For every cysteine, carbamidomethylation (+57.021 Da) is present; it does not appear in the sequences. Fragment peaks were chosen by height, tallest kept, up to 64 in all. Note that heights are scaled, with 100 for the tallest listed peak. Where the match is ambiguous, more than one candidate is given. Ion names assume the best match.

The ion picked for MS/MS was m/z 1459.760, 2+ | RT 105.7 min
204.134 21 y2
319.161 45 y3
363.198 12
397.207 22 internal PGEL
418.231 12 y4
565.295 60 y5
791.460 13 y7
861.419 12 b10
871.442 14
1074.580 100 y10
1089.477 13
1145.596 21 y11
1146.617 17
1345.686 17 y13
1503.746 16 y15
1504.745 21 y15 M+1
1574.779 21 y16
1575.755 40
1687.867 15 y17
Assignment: ALAAGASTAM(ox)LGSLLAGTAEAPGELIFVN(deam)GK (fairly confident)
Modifications: oxidation on M10 and deamidation on N29
Calculated mass: 2917.5107 Da
Backbone bonds with an ion: 12 of 30
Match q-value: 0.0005
Measured neutral mass: 2917.505 Da
Residues whose order the peaks leave open: A1-M10, L11-L14, G17-T18, A19-E20, P22-E24, G30-K31

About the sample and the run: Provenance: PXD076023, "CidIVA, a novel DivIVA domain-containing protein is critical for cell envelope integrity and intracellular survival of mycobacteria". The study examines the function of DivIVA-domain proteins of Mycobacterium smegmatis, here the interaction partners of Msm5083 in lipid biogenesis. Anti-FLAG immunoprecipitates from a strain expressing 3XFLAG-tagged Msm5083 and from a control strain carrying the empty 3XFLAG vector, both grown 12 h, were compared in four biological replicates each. Sample conditions: organism: Mycobacterium smegmatis; material: cell lysate immunoprecipitate; treatment: anti-FLAG pull-down; time: 12 h growth. Proteins were digested with trypsin. Measured on orbitrap (HCD).